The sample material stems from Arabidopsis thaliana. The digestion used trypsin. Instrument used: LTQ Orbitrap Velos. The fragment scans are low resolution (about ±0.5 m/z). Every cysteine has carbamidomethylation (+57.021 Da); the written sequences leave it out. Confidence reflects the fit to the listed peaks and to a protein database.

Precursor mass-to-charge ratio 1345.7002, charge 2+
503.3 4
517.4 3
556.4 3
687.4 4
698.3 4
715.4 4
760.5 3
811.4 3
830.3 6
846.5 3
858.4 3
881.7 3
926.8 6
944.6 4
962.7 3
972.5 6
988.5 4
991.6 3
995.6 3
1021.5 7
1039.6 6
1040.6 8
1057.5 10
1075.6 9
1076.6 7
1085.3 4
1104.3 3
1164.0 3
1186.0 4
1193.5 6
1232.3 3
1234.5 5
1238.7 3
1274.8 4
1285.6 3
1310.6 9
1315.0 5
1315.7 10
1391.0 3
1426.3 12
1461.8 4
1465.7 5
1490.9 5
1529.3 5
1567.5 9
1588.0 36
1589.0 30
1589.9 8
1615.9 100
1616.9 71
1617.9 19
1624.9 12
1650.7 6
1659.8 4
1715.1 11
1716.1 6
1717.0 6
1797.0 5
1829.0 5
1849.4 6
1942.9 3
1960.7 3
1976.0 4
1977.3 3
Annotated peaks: y14 (1615.9), y14 M+1 (1616.9), y15 (1715.1), b10-H2O (1057.5), b10 (1075.6), b10 M+1 (1076.6), y15 M+1 (1716.1), y6 (715.4), b18 (1976.0), b7-H2O (698.3), y4 (503.3)
Match: LDDGTTLFLVPPS[+27.9949]DFLTDVLQVTR
Posterior probability: 0.20
Alternatives: LDDGTTLFLVPPSDFLT[+27.9949]DVLQVTR (prob. 0.15)
Precursor neutral mass: 2689.386 Da